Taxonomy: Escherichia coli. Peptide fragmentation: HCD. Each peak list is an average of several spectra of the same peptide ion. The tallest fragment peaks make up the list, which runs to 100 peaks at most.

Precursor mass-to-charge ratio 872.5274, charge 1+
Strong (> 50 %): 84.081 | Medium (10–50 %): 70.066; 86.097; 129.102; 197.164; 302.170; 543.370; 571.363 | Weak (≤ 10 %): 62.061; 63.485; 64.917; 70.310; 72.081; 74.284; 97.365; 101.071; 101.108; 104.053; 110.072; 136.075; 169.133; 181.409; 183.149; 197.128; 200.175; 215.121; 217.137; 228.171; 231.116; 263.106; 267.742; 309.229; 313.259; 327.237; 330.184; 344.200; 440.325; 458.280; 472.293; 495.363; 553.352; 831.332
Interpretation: KVVMIPVS
Probability: 99%
Other possibilities: n/a
PTMs: none | Source protein: Glutathione S-transferase GstB (gstB, P0ACA7) | Position in protein: 201-208 | Taxon: Escherichia coli | Residues the ladder does not order: K1-V2, P6-S8
Peak annotations: 302.17 is y3 +PVS | 228.17 is b2 +KV | 327.24 is b3 +V | 458.28 is b4 +M | 571.36 is b5 +I | 553.35 is b5-H2O | 101.11 is a1 | 200.18 is a2 | 543.37 is a5 | 330.18 is internal VVM | 344.20 is internal VMI | 70.07 is imm P | 72.08 is imm V | 84.08 is imm K-NH3 | 86.10 is imm L/I | 104.05 is imm M